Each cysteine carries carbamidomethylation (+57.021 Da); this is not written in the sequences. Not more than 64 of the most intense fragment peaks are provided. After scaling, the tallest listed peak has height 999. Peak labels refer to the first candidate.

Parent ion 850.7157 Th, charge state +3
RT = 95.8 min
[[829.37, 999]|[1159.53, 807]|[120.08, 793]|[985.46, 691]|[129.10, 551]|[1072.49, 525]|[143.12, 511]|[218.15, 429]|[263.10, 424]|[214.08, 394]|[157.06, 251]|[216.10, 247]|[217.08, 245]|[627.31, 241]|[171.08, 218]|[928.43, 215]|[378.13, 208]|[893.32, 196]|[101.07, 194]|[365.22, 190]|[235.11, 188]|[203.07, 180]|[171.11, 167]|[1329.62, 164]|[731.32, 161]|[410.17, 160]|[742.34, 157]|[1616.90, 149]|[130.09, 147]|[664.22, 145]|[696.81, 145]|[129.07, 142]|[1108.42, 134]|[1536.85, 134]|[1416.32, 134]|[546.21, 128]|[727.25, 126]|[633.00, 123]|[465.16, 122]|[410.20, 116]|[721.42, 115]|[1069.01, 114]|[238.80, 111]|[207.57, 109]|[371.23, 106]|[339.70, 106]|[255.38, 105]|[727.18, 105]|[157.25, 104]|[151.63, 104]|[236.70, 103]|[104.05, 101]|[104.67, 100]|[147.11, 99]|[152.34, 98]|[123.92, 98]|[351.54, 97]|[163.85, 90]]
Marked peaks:
m/z 101.07: immonium Q
m/z 104.05: immonium M
m/z 120.08: immonium F
m/z 129.10: y1-H2O
m/z 130.09: y1-NH3
m/z 143.12: internal-IG-CO
m/z 147.11: y1
m/z 171.11: internal-IG
m/z 203.07: internal-DS
m/z 216.10: internal-SQ
m/z 217.08: b2
m/z 218.15: y2
m/z 235.11: internal-DF-CO
m/z 263.10: internal-DF
m/z 365.22: y3
m/z 371.23: internal-IGIS
m/z 378.13: internal-DFD
m/z 410.17: internal-FDF
m/z 465.16: internal-SDFD
m/z 546.21: b5
m/z 627.31: y5
m/z 742.34: y6
m/z 829.37: y7
m/z 893.32: b8
m/z 928.43: y8
m/z 985.46: y9
m/z 1072.49: y10
m/z 1108.42: b10
m/z 1159.53: y11
m/z 1329.62: y13
Proposed peptides:
1. TDSNQDTMSQIGISSGVSDFDFAK: 99%
Modifications: none
Chemical formula: C106H164N28O43S
Error: +1.0 ppm
Intensity explained: 71%
Bonds covered: 15 of 23
From protein: GMP reductase (bma-gmpr-1, A0A0K0JBQ6)
Residues: 92-115
Order not shown by the fragments: T1-D2, S3-Q5, D6-M8, S9-Q10, G12-I13, F20-D21

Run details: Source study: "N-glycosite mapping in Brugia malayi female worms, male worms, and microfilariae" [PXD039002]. Taxon: Brugia malayi. Experimental condition: material: whole worms; time: adult female; treatment: PNGase F deglycosylation in 18O water; extract: total tryptic peptides (no enrichment). Proteins were subjected to digestion with trypsin. How were the spectra acquired? On Q Exactive, using HCD.